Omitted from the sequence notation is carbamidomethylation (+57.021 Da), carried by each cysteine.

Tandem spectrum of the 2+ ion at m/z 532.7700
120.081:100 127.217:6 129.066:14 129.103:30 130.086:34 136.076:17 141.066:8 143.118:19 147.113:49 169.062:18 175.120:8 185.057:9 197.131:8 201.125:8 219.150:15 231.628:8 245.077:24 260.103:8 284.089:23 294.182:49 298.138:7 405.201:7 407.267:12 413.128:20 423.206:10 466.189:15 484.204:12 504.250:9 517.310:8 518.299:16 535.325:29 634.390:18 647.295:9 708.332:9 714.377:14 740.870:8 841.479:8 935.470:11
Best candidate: EGDEVQIFK, 99%
Mods: none | Error: +6.4 ppm | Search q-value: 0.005 | Precursor neutral mass: 1063.525 Da | Residues the ladder does not order: E1-E4
Peak annotations: y1 at 147.11, y2 at 294.18, y3 at 407.27, y4 at 535.33, y5 at 634.39, y1-H2O at 129.10, y1-NH3 at 130.09, y4-NH3 at 518.30, b2-H2O at 169.06, b3-H2O at 284.09, b4-H2O at 413.13, int DE at 245.08, F immonium at 120.08

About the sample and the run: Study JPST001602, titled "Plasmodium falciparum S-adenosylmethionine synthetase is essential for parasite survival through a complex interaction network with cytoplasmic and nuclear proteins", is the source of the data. Protein digestion was performed with trypsin. Acquired with HCD fragmentation.